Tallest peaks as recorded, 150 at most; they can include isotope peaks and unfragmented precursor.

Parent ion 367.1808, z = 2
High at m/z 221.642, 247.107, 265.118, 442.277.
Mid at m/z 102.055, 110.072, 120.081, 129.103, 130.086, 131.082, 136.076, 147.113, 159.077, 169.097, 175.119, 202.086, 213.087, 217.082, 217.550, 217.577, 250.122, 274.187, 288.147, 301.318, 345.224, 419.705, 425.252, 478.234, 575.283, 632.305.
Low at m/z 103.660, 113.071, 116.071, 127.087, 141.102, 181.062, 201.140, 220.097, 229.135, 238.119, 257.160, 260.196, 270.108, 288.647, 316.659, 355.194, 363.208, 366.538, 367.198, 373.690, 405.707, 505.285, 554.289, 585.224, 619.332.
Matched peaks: y1 +K at 147.11, y2 +C at 250.12, y3 +L at 363.21, y4 +D at 478.23, y5 +P at 575.28, y5²⁺ at 288.15, y6 +G at 632.31, y6²⁺ at 316.66, b2 +TG at 159.08, y1-H2O at 129.10, y1-NH3 at 130.09, b3-H2O at 238.12, a2 at 131.08, y5²⁺ M+1 at 288.65
Call: TGPDLCK
Confidence in the match: 0.99
Elemental formula: C30H52N8O11S | Calculated mass: 732.3476 Da | Bond coverage: 6 of 6 | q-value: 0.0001 | Protein: Isoform V2 of Versican core protein (Vcan, Q62059-3) | Location: 1307-1313 | Species: Mus musculus

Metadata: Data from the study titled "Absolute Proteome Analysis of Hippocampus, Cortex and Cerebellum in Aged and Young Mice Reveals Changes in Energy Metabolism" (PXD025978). The sample was prepared from Mus musculus. Experimental condition: strain: C57BL/10J; extract: SDS lysate, MED FASP LysC and trypsin digest. Protein digestion was performed with trypsin. Run on Q Exactive HF, fragmented with HCD.